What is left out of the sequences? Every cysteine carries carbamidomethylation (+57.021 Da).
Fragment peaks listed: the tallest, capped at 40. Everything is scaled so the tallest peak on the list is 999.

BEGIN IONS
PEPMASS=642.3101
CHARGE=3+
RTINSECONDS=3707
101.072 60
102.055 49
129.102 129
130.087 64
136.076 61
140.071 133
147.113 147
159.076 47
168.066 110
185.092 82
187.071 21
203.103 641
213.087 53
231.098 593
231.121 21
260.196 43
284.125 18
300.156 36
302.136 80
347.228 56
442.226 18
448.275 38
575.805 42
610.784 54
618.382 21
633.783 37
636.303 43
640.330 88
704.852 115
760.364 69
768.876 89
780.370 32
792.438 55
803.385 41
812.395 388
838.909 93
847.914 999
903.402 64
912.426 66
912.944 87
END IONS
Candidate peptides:
* TEASQEERSDSSGLTSLK (99%)
Modifications: none; Calculated monoisotopic mass: 1923.9021 Da; Protein: Nucleolar protein 8 (NOL8, Q76FK4); Residues: 704-721; Measured neutral mass: 1923.908 Da; Residues the ladder does not order: R8-D10, G13-L14
Assignments: 147.113 y1, 260.196 y2, 347.228 y3, 448.275 y4, 618.382 y6, 792.438 y8, 575.805 y11 2+, 640.330 y12 2+, 704.852 y13 2+, 768.876 y14 2+, 812.395 y15 2+, 847.914 y16 2+, 912.426 y17 2+, 231.098 b2, 302.136 b3, 129.102 y1-H2O, 130.087 y1-NH3, 760.364 y14-NH3 2+, 803.385 y15-H2O 2+, 838.909 y16-H2O 2+, 213.087 b2-H2O, 284.125 b3-H2O, 203.103 a2, 636.303 precursor-H2O 3+, 159.076 internal-AS, 101.072 immonium Q, 102.055 immonium E

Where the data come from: In terms of species, the sample is from Homo sapiens. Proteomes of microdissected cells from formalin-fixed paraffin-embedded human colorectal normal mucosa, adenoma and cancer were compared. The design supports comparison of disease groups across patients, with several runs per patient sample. Conditions of this sample: material: colorectal tissue, microdissected cells (FFPE); clinical group: adenoma. Proteolysis: trypsin. For these spectra the fragmentation method was HCD.